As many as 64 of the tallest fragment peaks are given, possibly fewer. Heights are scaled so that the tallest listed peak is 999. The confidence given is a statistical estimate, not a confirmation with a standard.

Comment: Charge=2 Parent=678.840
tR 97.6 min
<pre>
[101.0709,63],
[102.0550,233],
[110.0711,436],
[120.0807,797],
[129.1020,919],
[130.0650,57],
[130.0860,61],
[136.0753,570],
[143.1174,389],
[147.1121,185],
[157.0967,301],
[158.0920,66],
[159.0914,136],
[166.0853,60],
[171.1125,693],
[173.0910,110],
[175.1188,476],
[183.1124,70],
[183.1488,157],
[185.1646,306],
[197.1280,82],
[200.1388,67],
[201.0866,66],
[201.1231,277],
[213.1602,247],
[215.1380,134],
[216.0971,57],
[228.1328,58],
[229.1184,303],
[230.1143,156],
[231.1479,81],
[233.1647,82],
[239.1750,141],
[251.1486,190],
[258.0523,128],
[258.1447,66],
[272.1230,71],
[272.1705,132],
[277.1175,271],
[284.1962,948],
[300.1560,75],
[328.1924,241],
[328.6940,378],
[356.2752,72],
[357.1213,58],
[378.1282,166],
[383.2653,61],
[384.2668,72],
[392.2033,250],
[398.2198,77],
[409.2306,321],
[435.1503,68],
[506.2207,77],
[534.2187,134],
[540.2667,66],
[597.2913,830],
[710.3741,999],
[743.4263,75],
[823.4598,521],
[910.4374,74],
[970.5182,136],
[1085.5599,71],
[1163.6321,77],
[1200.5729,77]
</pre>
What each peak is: 175.1188 (y1+ +R) | 409.2306 (y3+ +PH) | 540.2667 (y4+ +M) | 597.2913 (y5+ +G) | 710.3741 (y6+ +I) | 823.4598 (y7+ +I) | 970.5182 (y8+ +F) | 1085.5599 (y9+ +D) | 1200.5729 (y10+ +D) | 157.0967 (b2+ +GV) | 272.1230 (b3+ +D) | 534.2187 (b5+ +DF) | 158.0920 (y1-NH3+) | 392.2033 (y3-NH3+) | 129.1020 (a2+) | 506.2207 (a5+) | 143.1174 (int. IG-CO) | 171.1125 (int. IG) | 284.1962 (int. IIG) | 378.1282 (int. DDF) | 110.0711 (imm H) | 120.0807 (imm F)
Leading candidate: GVDDFIIGMPHR [0.99]
Molecular formula: C60H93N17O17S
Monoisotopic mass: 1355.6656 Da
Matched intensity: 60%
Bonds covered: 9 of 11
Organism: Mytilus edulis
Measured neutral mass: 1355.665 Da
Order not shown by the fragments: G1-V2, P10-H11

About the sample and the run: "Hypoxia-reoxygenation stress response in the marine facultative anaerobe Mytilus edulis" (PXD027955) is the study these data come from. Taxon: Mytilus edulis. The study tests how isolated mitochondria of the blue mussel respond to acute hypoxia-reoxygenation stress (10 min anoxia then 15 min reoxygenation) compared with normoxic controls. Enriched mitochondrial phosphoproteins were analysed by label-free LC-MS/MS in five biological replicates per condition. Experimental condition: material: digestive gland mitochondria; extract: phosphoprotein enrichment; treatment: normoxic control. Cleavage enzyme: trypsin. MS instrument: Q Exactive.